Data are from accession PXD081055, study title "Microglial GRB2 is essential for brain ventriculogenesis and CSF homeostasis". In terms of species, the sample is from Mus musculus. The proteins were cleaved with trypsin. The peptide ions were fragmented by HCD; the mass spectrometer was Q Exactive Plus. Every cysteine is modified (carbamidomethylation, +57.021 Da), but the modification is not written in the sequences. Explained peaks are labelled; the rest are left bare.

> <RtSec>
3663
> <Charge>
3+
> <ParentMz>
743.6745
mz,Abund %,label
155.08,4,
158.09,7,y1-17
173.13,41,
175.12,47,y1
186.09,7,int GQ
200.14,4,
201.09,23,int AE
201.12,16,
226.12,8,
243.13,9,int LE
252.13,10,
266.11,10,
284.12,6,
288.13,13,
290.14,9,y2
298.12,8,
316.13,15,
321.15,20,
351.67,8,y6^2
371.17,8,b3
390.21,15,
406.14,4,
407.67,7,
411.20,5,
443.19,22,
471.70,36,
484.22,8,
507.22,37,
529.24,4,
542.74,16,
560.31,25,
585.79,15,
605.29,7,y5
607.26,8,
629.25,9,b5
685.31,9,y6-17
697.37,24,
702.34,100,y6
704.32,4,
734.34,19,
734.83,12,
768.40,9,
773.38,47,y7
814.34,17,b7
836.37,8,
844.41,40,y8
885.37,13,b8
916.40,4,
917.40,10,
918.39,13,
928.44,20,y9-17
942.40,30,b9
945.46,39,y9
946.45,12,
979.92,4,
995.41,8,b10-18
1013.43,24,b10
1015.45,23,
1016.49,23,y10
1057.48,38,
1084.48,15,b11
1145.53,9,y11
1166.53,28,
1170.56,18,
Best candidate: CPLEEGQAGAAEATAAPSVEDR
Confidence: 90%
Other possibilities: PCLEEGQAGAAEATAAPSVEDR 5%
PTMs: only the fixed ones | Formula: C90H145N27O37S | Theoretical neutral mass: 2228.0015 Da | Explained intensity: 47% | Protein match: G-protein-signaling modulator 1 (Gpsm1, Q6IR34) | Protein positions: 513-534 | Stretches of unproven order: C1-L3, G6-Q7, S18-E20